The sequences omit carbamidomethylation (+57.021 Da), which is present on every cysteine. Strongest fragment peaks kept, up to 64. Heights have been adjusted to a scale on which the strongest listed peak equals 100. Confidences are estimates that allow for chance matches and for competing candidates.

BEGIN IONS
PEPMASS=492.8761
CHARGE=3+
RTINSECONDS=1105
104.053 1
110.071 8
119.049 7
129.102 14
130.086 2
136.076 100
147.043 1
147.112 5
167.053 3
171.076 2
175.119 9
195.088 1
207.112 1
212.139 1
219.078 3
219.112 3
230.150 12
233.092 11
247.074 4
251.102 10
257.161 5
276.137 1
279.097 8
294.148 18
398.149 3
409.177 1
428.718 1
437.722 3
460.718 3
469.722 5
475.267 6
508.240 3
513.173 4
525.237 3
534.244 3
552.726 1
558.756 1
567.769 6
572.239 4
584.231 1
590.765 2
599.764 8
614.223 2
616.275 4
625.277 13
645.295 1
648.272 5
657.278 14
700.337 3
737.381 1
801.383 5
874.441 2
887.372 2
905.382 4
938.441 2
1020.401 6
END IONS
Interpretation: YDMEHTKYDM(+15.99)K, very strong, 99%
Modifications: oxidation on M10
Elemental formula: C63H93N15O22S2
Monoisotopic mass: 1475.6061 Da
Precursor mass error: +0.2 ppm
Bond coverage: 10 of 10
Protein match: Uncharacterized protein (A0A7M7TCF4)
Species: Nasonia vitripennis
Residues the ladder does not order: none
Identified fragments: [(104.053, "imm. M"), (110.071, "imm. H"), (129.102, "y1-H2O"), (130.086, "y1-NH3"), (136.076, "imm. Y"), (147.112, "y1"), (219.078, "int(DM-CO)"), (230.150, "y2-CH4SO"), (247.074, "int(DM)"), (251.102, "a2"), (276.137, "y2-H2O"), (279.097, "b2"), (294.148, "y2"), (398.149, "int(MEH)"), (409.177, "y3"), (437.722, "y7-CH4SO++"), (460.718, "y7-H2O++"), (469.722, "y7++"), (508.240, "y4-CH4SO"), (513.173, "int(DMEH)"), (525.237, "y8-H2O++"), (534.244, "y8++"), (567.769, "y9-CH4SO++"), (572.239, "y4"), (590.765, "y9-H2O++"), (599.764, "y9++"), (625.277, "y10-CH4SO++"), (648.272, "y10-H2O++"), (657.278, "y10++"), (700.337, "y5"), (737.381, "y6-CH4SO"), (801.383, "y6"), (874.441, "y7-CH4SO"), (887.372, "b7-H2O"), (905.382, "b7"), (938.441, "y7")]

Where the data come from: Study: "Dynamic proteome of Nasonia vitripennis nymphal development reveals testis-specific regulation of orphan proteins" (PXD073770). Sample source (organism): Nasonia vitripennis. For digestion, trypsin was used. The instrument used was Q Exactive HF.